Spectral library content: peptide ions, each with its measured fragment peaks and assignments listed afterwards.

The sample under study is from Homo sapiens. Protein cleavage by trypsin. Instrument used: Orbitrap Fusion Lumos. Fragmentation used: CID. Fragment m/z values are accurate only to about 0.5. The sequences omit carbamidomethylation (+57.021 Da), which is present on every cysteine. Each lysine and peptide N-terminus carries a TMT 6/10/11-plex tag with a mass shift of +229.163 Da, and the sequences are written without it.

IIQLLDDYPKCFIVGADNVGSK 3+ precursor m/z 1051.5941
376.19(15) [y1] 520.31(16) [y3] 584.39(24) [b3] 733.49(45) [y5] 734.50(33)
829.82(15) 848.51(26) [y6] 902.86(15) 910.55(16) 917.12(17)
925.56(39) [b6] 926.60(39) 953.76(33) 954.72(66) 956.20(16)
975.79(56) [y14++] 976.56(100) [y8] 977.52(42) [y8 13C] 983.67(56) 991.94(15)
1021.58(36) 1023.44(18) 1026.93(14) 1030.96(20) 1031.88(21)
1033.72(14) 1034.32(22) 1038.52(15) 1039.91(22) [b13++] 1040.61(69) [b7]
1041.63(41) [b7 13C] 1057.44(22) [y15++] 1058.40(15) 1075.59(25) [y9] 1076.57(20) [y9 13C]
1085.63(16) 1089.51(43) [b14++] 1090.33(14) 1097.85(13) 1115.09(61)
1118.25(40) 1154.06(27) 1172.44(15) [y17++] 1173.24(25) 1188.65(13) [y10]
1201.70(18) [b17-H2O++] 1204.76(25) 1211.09(48) [b17++] 1211.90(21) 1228.83(15) [y18++]
1229.48(19) 1268.41(16) 1276.79(14) 1286.19(20) 1288.35(28)
1295.98(20) 1317.86(25) 1332.73(15) 1336.95(13) [b20-H2O++] 1406.00(27) [y21++]
1406.77(37) 1498.98(27) 1499.97(22) 1500.88(20)
Chance of being right: 99%

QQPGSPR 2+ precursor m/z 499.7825
175.21(3) [y1] 212.17(1) 230.14(3) 255.15(7) [y2-NH3] 272.21(3) [y2]
322.25(1) 324.10(1) 330.23(3) [a1] 358.25(10) [b1] 381.18(1)
386.64(12) 390.77(2) 413.79(2) 416.41(1) 425.99(2)
434.36(2) 442.27(2) 443.26(7) 450.01(2) 450.88(9)
454.23(3) 457.15(2) 458.44(3) [a2] 466.95(4) 467.85(100)
469.37(2) 470.08(1) 472.65(1) 475.83(2) 478.58(32)
479.62(3) 482.13(7) 483.05(2) 484.86(12) 486.25(15) [b2]
487.66(9) 490.82(33) [prec-H2O++] 491.50(8) 494.09(2) 513.27(11) [y5]
623.25(2) 624.44(2) 640.32(5) [b4] 641.39(8) [y6] 658.34(2)
677.38(2) 699.42(4) [a5] 709.41(5) [b5-H2O] 727.45(16) [b5] 728.54(2) [b5 13C]
745.41(1) 752.55(2) 760.40(2) 769.47(5) 772.38(3)
823.43(3) 824.38(4) [b6] 825.30(1) [b6 13C] 840.45(7) 841.46(11)
842.46(10) 843.50(2) 844.44(10) 852.55(1)
Chance of being right: 99%

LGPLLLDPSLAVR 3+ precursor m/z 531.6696
175.05(4) [y1] 229.13(13) 274.21(2) [y2] 305.71(2) 312.61(1)
321.69(50) [y6++] 322.31(9) 342.24(7) 343.23(2) 345.18(5) [y3]
362.24(41) [b5++] 376.35(3) 379.23(10) [y7++] 394.32(2) 400.25(1)
417.56(2) 418.79(96) [b6++] 419.96(2) 435.72(13) [y8++] 436.37(3)
452.86(2) 458.28(4) [y4] 467.08(5) 469.28(1) 476.30(29) [b7++]
477.27(1) 488.50(2) 492.31(8) [y9++] 508.80(2) 510.03(2)
510.92(2) 513.20(3) 513.94(5) 517.23(2) 517.94(3)
519.59(2) 522.68(11) 524.77(6) [b8++] 525.67(8) 545.42(5) [y5]
568.24(2) 609.42(3) 610.41(30) [b4] 611.41(3) [b4 13C] 615.95(8) [b10-H2O++]
624.59(4) 642.42(100) [y6] 643.47(12) [y6 13C] 660.53(16) [b11++] 710.07(19) [b12++]
718.39(2) 722.55(3) 723.54(79) [b5] 724.45(8) [b5 13C] 757.45(69) [y7]
758.41(7) [y7 13C] 834.43(2) 836.55(7) [b6] 838.49(1) 870.56(12) [y8]
871.50(2) [y8 13C] 951.66(26) [b7] 952.67(4) [b7 13C] 953.47(4)
Chance of being right: 99%

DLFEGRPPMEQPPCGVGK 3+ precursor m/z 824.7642
345.11(8) [b1] 433.28(11) [y2] 458.29(10) [b2] 472.42(33) [y7++] 543.70(8)
552.53(9) 589.44(10) [y4] 605.43(7) [b3] 687.72(24) 700.45(8)
701.61(57) [b10++] 702.55(10) 734.48(24) [b4] 737.55(6) 742.94(14)
749.40(8) [y5] 751.97(9) 758.63(6) 763.39(18) [y12++ or a5] 764.00(14)
765.60(34) [b11++] 766.50(8) 775.07(18) 783.22(8) 787.35(8)
793.08(62) 794.54(8) 798.24(14) 802.86(11) 803.71(28)
804.87(18) 807.18(6) 808.37(7) 809.08(100) 810.05(6)
810.96(6) 814.08(8) [b12++] 815.91(13) 846.44(15) [y6] 869.76(17)
870.43(29) [y14++] 930.45(6) [b6-NH3] 943.45(32) [y7] 944.53(16) [y7 13C] 947.44(7) [b6]
948.45(9) 1008.31(17) [y16++] 1020.66(9) [b16++] 1053.86(6) 1054.63(17) [y8-NH3]
1055.64(11) [y8-NH3 13C] 1064.81(36) [y17++] 1065.68(12) 1096.76(7) 1113.54(7) [a8]
1122.43(13) 1150.15(8) 1151.48(10) 1157.92(26) 1158.73(49)
1159.84(35) 1191.73(6) 1529.72(8) [b11] 1530.76(11)
Chance of being right: 99%

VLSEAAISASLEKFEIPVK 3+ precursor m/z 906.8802
301.33(4) [a1] 329.27(9) [b1] 376.33(15) [y1] 442.33(8) [b2] 571.67(4)
572.49(76) [y3] 573.47(14) [y3 13C] 658.43(12) [b4] 660.05(28) [y7++] 685.46(22) [y4]
686.53(6) [y4 13C] 724.83(10) 729.42(13) [b5] 730.37(4) [b5 13C] 747.45(4)
781.18(7) [y9++] 800.52(28) [b6] 801.53(8) [b6 13C] 814.55(10) [y5] 815.59(7)
824.72(13) [y10++] 854.78(4) 860.31(11) [y11++] 879.78(32) [b13++] 880.59(5)
913.60(9) [b7] 914.55(7) 939.27(5) 953.30(24) [b14++] 960.51(17) [y13++]
961.60(18) [y6] 962.56(9) [y6 13C] 995.91(17) [y14++] 997.00(4) 1000.58(7) [b8]
1003.80(4) 1008.79(4) [b15-H2O++] 1017.87(92) [b15++] 1018.75(13) 1031.06(4) [y15++]
1031.68(20) 1053.59(7) [b9-H2O] 1060.21(8) 1065.38(5) 1074.39(100) [b16++]
1075.22(19) 1096.22(8) 1121.59(4) 1122.78(6) [b17++] 1139.43(23) [y17++]
1140.50(6) 1158.77(5) [b10] 1172.47(10) [b18++] 1196.15(43) [y18++] 1234.62(6)
1235.74(4) 1245.69(16) 1272.79(4) 1273.99(4) 1281.55(44)
1282.51(30) 1283.28(21) 1283.89(6) 1400.76(8) [b12]
Chance of being right: 99%

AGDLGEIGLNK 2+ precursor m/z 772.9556
230.20(7) 273.22(2) [a1] 301.18(3) [b1] 358.32(4) 375.28(3)
376.29(12) [y1] 401.28(3) 472.37(2) [y2-H2O] 473.29(94) [b3] 474.34(3) [b3 13C]
490.32(18) [y2] 586.34(16) [b4] 603.42(9) [y3] 615.34(2) 643.38(13) [b5]
660.46(33) [y4] 661.52(3) [y4 13C] 685.37(2) 694.65(4) 695.82(5)
703.97(3) 707.14(3) 710.77(3) 719.86(8) 729.24(2)
734.07(2) 742.05(3) 744.45(12) [a6] 745.45(2) 748.42(3)
749.76(4) 750.53(5) 751.51(4) 753.82(3) 755.07(5)
756.56(3) [y5-NH3] 761.14(3) 764.15(31) [prec-H2O++] 765.40(4) 857.55(3) [a7]
884.58(4) [y6-H2O] 885.49(25) [b7] 899.03(3) 902.59(7) [y6] 941.26(2)
942.56(12) [b8] 959.60(32) [y7] 1027.68(3) [a9] 1055.63(15) [b9] 1072.68(100) [y8]
1073.70(7) [y8 13C] 1074.85(3) 1169.64(13) [b10] 1170.66(6) 1187.65(10) [y9]
1244.73(15) [y10] 1315.74(9) 1369.70(3) 1370.77(2) 1386.74(10)
1387.79(25) 1388.91(13) 1390.79(17) 1391.90(3)
Chance of being right: 99%